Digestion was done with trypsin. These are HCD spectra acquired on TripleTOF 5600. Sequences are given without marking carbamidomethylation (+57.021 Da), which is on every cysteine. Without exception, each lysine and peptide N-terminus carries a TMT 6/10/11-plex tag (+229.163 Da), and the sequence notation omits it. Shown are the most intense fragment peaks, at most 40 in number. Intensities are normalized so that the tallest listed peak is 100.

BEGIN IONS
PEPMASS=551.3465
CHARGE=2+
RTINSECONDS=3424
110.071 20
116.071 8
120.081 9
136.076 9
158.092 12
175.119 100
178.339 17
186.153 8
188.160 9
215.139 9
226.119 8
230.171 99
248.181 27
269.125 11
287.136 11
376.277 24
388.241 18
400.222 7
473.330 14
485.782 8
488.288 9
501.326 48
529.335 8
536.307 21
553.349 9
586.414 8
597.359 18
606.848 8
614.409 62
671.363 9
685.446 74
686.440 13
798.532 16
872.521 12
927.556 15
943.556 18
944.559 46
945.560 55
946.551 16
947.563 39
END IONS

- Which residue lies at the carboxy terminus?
  Arginine, R.

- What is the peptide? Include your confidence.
  GTLLALER
Probability correct: 99%

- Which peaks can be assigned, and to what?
  y1-NH3 = 158.092 | y1 = 175.119 | int. TL = 215.139 | intact tag = 230.171 | y2-NH3 = 287.136 | b2 = 388.241 | y3-NH3 = 400.222 | a3 = 473.330 | y4 = 488.288 | b3 = 501.326 | a4 = 586.414 | b4 = 614.409 | b5 = 685.446 | b6 = 798.532

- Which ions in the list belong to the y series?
  y1 and y4.